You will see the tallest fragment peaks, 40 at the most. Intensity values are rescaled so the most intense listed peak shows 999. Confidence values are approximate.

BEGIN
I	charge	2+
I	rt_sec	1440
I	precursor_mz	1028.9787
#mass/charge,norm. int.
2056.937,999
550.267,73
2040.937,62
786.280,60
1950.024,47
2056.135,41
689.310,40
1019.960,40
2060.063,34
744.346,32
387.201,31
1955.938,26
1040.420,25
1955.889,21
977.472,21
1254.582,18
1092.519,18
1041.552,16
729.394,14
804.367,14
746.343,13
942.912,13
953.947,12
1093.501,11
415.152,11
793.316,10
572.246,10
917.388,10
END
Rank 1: TASESNVYLNSFH(cam)YPDR
Estimated probability: 40%
Peak annotations:
387.201 y3
550.267 y4
689.310 b7
744.346 y5
942.912 y15 2+
1019.960 prec-H2O 2+
1955.889 y16
2056.937 prec

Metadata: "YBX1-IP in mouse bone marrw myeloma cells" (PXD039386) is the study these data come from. Organism: Mus musculus. Sample conditions: material: bone marrow myeloma cells; treatment: immunoprecipitation with anti-YBX1 antibody; extract: YBX1 immunoprecipitate, in-gel trypsin digest. Protein digestion was performed with trypsin. The spectra come from Q Exactive HF, and fragmentation was by CID.